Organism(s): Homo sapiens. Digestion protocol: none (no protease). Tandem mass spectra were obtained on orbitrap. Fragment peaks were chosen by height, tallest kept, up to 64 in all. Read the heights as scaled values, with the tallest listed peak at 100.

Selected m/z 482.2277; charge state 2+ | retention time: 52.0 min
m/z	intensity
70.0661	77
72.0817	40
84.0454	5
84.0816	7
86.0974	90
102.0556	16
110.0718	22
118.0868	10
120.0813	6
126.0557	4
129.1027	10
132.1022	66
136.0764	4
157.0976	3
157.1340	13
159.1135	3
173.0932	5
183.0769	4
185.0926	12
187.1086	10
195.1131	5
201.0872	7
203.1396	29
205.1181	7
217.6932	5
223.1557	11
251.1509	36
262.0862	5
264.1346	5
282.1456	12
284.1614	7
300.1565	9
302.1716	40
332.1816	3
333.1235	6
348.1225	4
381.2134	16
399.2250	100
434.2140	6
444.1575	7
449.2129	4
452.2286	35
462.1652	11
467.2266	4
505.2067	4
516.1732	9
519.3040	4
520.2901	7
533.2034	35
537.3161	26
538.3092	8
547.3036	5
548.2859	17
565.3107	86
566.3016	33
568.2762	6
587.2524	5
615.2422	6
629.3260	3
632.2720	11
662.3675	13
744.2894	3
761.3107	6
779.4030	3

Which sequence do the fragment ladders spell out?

The precursor ion at m/z 482.2277 carries charge 2+, so its neutral mass is 962.441 Da.

The y ions, taken from the C-terminus, build up from water plus a proton (19.018):
y1 132.1022: +113.0844 = L/I
y2 203.1396: +71.0374 = A
y3 332.1816: +129.0420 = E
Difference between MH+ and the last y ion: 631.27 = residues not identified by this step

b series, read from the N-terminus, beginning at a proton (1.007):
b2 201.0872: +200.0799 = a gap that may be A + E, or C + P (this step gives no order)
b3 348.1225: +147.0353 = M(+15.99)
b4 462.1652: +114.0427 = N
b5 533.2034: +71.0382 = A
b6 632.2720: +99.0686 = V
b7 761.3107: +129.0387 = E
Spacing between the final b ion and MH+ minus water: 184.13 = a gap that may be A + L/I (this step gives no order)

Sequence with mass gaps: <gap 200.0799>M[Oxidation]NAVEAL. Each L may be isoleucine.

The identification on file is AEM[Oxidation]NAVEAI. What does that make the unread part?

AE weighs 200.080, for the gap of 200.0799.
The peptide's calculated mass is 962.438 Da.

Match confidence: 99%
Fragment annotation:
Imm-V 72.08
Imm-E-H2O 84.05
Imm-L/I 86.10
Imm-E 102.06
y1 132.10
a2 173.09
b2-H2O 183.08
b2 201.09
y2 203.14
int AVE-H2O 282.15
int AVE 300.16
y3 332.18
int M[Oxidation]NA 333.12
b3 348.12
b4-H2O 444.16
b4 462.17
a5 505.21
b5-NH3 516.17
b5 533.20
b6-CH4SO 568.28
b6-NH3 615.24
b6 632.27
b7-NH3 744.29
b7 761.31